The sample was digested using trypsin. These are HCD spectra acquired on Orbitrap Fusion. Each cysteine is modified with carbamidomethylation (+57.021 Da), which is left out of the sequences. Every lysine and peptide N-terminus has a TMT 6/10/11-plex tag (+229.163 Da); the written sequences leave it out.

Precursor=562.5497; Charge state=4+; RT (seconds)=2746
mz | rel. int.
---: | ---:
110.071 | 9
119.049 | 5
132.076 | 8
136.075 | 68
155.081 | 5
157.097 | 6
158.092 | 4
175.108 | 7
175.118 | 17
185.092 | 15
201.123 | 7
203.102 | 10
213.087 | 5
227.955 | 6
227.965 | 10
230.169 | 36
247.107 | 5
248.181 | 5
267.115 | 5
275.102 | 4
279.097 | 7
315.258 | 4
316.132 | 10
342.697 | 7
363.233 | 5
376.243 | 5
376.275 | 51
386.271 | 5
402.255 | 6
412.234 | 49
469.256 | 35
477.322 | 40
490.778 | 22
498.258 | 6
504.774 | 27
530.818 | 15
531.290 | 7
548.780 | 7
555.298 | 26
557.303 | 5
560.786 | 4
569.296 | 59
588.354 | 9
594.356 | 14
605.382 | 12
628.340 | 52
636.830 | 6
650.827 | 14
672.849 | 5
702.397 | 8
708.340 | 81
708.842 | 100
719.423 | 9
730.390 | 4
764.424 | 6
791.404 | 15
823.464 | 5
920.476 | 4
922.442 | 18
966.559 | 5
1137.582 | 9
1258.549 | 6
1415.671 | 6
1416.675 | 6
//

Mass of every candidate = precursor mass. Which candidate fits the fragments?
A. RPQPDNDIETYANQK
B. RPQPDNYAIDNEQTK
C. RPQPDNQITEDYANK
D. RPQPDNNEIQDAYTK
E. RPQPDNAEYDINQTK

E (RPQPDNAEYDINQTK). Matched b and y fragment ions: 5 for A, 7 for B, 5 for C, 6 for D and 14 for E.

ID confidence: 0.99
Interpreted peaks:
y1	376.275
y2	477.322
y3	605.382
y4	719.423
b1	386.271
b5	823.464
b5++	412.234
b6++	469.256
b7++	504.774
b8	1137.582
b8++	569.296
b9++	650.827
b10	1415.671
b10++	708.340
y3-NH3	588.354
y4-NH3	702.397
b3-NH3	594.356
b6-NH3	920.476
b8-NH3++	560.786
int. PD-CO	185.092
int. PD	213.087
int. YD	279.097
imm. Y	136.075
tag ion	230.169
b10++ 13C	708.842
b10 13C	1416.675